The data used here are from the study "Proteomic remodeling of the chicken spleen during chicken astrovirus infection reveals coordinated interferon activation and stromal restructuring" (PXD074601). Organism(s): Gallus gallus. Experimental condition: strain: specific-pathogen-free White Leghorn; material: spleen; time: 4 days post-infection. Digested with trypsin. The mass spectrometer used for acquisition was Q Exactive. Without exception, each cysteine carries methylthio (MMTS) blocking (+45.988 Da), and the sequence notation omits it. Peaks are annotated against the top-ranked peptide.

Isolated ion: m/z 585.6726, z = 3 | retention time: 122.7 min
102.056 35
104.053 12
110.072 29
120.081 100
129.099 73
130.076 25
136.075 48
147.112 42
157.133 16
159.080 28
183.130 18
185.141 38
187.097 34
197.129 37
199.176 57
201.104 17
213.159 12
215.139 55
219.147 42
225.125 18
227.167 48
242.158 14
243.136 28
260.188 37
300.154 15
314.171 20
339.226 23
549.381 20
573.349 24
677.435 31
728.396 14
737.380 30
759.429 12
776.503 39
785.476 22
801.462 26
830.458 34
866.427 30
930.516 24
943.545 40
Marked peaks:
| m/z | ion |
|---|---|
| 102.056 | Imm-E |
| 136.075 | Imm-Y |
| 147.112 | y1 |
| 300.154 | int. DAI |
| 339.226 | b6^2 |
| 549.381 | b5 |
| 677.435 | b6 |
| 737.380 | y7 |
| 776.503 | b7 |
| 866.427 | y8 |
Suggested sequence: KPLPLQVLEYGDAIAK 0.90
Modifications: none; Chemical formula: C82H135N19O23; Calculated mass: 1753.9978 Da; Intensity explained: 25%; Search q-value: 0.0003; Protein's organism: Gallus gallus; Order not fixed by the main ion series: K1-L5, Y10-A15